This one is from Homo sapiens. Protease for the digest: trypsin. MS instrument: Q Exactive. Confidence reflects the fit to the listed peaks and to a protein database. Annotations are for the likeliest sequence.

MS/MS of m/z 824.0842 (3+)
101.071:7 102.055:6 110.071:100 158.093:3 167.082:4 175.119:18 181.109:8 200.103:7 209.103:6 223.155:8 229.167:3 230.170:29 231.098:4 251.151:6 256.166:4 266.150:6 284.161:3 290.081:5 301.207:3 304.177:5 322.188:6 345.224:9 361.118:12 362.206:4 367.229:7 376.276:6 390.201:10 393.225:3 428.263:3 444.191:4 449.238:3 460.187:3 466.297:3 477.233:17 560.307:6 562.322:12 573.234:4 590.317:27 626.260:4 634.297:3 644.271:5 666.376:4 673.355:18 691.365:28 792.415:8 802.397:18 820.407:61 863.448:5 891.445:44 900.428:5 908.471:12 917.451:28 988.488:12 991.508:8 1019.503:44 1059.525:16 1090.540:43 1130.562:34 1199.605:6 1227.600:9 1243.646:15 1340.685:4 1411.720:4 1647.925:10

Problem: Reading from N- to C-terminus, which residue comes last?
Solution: The residue is arginine (R).

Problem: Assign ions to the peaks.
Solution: 101.071 [imm(Q)]; 102.055 [imm(E)]; 110.071 [imm(H)]; 158.093 [y(1)-NH3]; 175.119 [y(1)]; 181.109 [int(AH-CO)]; 200.103 [int(AQ)]; 209.103 [int(AH)]; 223.155 [int(HL-CO)]; 230.170 [intact tag]; 231.098 [int(TE)]; 251.151 [int(HL)]; 256.166 [int(LAA)]; 266.150 [int(PSV-H2O)]; 284.161 [int(PSV)]; 290.081 [int(C[+57.0215]E)]; 322.188 [int(AHL)]; 345.224 [y(3)]; 361.118 [int(C[+57.0215]EA)]; 362.206 [a(1)]; 390.201 [b(1)]; 393.225 [int(AHLA)]; 444.191 [int(PSVC[+57.0215])]; 449.238 [a(2)]; 460.187 [int(VC[+57.0215]EA)]; 477.233 [b(2)]; 562.322 [a(3)]; 573.234 [int(PSVC[+57.0215]E)]; 590.317 [b(3)]; 634.297 [y(5)]; 644.271 [int(PSVC[+57.0215]EA)]; 673.355 [b(4)-H2O]; 691.365 [b(4)]; 792.415 [a(5)]; 802.397 [b(5)-H2O]; 820.407 [b(5)]; 863.448 [a(6)]; 891.445 [b(6)]; 900.428 [y(8)-NH3]; 917.451 [y(8)]; 988.488 [y(9)]; 991.508 [a(7)]; 1019.503 [b(7)]; 1059.525 [y(10)]; 1090.540 [b(8)]; 1130.562 [y(11)]; 1199.605 [a(9)]; 1227.600 [b(9)]; 1243.646 [y(12)]; 1340.685 [b(10)]; 1411.720 [b(11)]

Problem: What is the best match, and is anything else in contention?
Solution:
  [+229.1629]-C[+57.0215]SITEAQAHLAAAPSVC[+57.0215]EAVR (85%)
  [+229.1629]-C[+57.0215]SITEAQAHLAAASPVC[+57.0215]EAVR (15%)
The peaks leave doubt about the order of one residue pair.

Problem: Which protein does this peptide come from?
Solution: Glucokinase regulatory protein (GCKR, Q14397), residues 582 to 602.

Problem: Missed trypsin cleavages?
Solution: No missed cleavages.

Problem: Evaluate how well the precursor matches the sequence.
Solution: The calculated m/z comes out at 824.0842, for an error of 0.0 ppm.

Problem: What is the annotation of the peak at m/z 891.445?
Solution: At m/z 891.445: b(6), corresponding to the first 6 residues (CSITEA), charge 1+.